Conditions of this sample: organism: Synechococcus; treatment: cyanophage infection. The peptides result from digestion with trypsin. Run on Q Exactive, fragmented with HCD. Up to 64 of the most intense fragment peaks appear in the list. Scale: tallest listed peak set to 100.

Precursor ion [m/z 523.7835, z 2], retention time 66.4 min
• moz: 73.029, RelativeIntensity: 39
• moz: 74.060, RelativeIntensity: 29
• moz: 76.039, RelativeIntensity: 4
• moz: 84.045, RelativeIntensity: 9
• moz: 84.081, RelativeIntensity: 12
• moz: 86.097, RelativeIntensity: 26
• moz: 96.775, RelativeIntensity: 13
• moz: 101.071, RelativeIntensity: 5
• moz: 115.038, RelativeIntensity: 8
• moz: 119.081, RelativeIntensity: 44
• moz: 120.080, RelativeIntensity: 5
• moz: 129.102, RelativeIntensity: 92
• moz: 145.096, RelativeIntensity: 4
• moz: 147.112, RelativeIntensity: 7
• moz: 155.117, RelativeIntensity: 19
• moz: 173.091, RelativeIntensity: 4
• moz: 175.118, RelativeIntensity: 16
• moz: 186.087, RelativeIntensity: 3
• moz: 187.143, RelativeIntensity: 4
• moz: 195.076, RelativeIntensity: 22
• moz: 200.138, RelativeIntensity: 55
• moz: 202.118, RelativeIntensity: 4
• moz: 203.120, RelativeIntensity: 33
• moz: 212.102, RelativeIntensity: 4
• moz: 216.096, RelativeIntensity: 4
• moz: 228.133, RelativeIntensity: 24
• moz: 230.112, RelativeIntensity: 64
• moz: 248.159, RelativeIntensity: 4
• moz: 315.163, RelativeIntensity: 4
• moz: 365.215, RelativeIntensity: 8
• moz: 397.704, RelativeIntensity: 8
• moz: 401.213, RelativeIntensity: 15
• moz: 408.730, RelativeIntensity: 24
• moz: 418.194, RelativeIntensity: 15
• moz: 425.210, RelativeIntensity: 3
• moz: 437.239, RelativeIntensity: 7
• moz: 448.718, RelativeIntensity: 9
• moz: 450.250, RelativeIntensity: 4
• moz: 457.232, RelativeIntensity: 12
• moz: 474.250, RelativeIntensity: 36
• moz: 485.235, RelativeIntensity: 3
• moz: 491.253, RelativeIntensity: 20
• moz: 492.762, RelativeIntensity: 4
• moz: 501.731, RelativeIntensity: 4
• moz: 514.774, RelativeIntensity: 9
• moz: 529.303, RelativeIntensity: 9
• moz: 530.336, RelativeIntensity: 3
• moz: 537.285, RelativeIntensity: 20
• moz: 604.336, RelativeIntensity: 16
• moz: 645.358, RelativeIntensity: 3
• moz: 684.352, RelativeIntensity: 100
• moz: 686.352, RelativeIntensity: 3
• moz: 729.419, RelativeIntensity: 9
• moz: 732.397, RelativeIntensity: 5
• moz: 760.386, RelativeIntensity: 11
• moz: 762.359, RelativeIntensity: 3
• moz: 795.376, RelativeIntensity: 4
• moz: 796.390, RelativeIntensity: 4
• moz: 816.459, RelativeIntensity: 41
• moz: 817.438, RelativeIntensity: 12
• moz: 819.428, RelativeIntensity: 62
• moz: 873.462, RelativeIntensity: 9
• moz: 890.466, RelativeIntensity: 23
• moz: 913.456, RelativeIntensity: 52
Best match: (+57.02)-VASQLSASAR (confidence 70%); alternatively anything else (confidence 30%)
Precursor neutral mass: 1045.552 Da
Fragment annotation: y1 = 175.118, y5 = 491.253, y6 = 604.336, y7 = 732.397, y8 = 819.428, y9 = 890.466, b2 = 228.133, b3 = 315.163, y8-H2O^2 = 401.213, b4-H2O = 425.210, a1 = 129.102, a2 = 200.138, precursor-H2O^2 = 514.774, internal ASA-H2O = 212.102, internal ASA = 230.112, Q-NH3 immonium = 84.045, L/I immonium = 86.097, Q immonium = 101.071